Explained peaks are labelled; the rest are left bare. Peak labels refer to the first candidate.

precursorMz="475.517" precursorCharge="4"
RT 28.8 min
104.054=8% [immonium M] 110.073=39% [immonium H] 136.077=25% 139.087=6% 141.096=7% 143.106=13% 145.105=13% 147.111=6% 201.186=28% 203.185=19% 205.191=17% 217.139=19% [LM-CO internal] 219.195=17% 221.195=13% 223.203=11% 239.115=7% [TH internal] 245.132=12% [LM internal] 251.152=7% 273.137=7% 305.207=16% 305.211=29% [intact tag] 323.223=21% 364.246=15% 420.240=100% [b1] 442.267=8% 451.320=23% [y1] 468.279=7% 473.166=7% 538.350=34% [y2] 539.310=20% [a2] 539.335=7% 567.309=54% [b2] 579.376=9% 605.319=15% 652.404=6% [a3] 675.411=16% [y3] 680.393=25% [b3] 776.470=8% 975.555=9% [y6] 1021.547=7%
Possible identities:
1. [iTRAQ8plex]-DFLMLAQTHSK[iTRAQ8plex] | 99%
Modifications: an iTRAQ 8-plex tag on the N-terminus and an iTRAQ 8-plex tag on K11; Theoretical neutral mass: 1898.0545 Da; Intensity explained: 57%; Organism: Felis catus; Order not fixed by the main ion series: M4-L5, A6-T8

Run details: The sample was taken from Felis catus. The sample: time: 7 days post-infection. Protease for the digest: trypsin. Acquired on TripleTOF 5600.